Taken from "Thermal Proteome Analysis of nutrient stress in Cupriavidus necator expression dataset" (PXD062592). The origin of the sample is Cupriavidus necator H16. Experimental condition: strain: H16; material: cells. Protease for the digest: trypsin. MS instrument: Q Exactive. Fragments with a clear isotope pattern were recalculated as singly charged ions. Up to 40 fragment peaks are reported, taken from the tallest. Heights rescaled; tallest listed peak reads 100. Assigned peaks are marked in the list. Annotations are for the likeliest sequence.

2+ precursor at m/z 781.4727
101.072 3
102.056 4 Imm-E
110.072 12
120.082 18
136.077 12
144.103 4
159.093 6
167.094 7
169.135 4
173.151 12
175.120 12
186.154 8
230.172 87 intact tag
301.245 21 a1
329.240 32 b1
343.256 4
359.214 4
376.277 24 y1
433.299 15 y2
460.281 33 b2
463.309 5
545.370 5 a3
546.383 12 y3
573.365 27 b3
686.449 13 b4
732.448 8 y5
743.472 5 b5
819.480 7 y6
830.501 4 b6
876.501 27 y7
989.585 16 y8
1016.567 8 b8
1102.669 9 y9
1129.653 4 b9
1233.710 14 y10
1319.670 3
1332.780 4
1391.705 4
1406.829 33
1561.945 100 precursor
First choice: [TMT6plex]-VMLLGSGELGK[TMT6plex] 0.99
Modified residues: a TMT 6/10/11-plex tag on the N-terminus and a TMT 6/10/11-plex tag on K11; Theoretical neutral mass: 1560.9315 Da; Matched intensity: 75%; Bonds covered: 9 of 10; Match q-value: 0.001; Protein: Formate-dependent phosphoribosylglycinamide formyltransferase (purT, Q0KAH8); Measured neutral mass: 1560.931 Da; Order not shown by the fragments: G7-E8